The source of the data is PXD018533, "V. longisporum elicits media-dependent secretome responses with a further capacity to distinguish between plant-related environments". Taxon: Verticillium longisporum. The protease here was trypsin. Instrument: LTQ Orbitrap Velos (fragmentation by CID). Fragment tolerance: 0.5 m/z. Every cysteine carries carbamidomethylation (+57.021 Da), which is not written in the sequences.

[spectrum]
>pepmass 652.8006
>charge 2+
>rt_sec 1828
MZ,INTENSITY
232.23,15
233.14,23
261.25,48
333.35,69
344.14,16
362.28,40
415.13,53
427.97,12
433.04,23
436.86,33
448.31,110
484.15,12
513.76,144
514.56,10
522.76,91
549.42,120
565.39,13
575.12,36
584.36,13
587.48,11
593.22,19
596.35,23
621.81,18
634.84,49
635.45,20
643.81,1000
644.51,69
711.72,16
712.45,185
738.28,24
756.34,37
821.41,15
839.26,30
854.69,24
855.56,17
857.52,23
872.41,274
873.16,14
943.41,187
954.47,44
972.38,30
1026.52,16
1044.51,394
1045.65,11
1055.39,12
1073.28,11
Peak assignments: 232.23 -> y2 +GR, 333.35 -> y3 +T, 448.31 -> y4 +D, 549.42 -> y5 +T, 712.45 -> y6 +Y, 872.41 -> y7 +C, 436.86 -> y7^2, 943.41 -> y8 +A, 1044.51 -> y9 +T, 522.76 -> y9^2, 596.35 -> y10^2 +F, 261.25 -> b2 +LF, 362.28 -> b3 +T, 756.34 -> b6 +ACY, 857.52 -> b7 +T, 972.38 -> b8 +D, 513.76 -> y9-18^2, 738.28 -> b6-18, 954.47 -> b8-18, 233.14 -> a2, 643.81 -> precursor-18^2, 1045.65 -> y9 13C
Putative peptide: LFTACYTDTGR, 0.99
Precursor error: -0.0 ppm | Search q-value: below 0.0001 | Order not fixed by the main ion series: G10-R11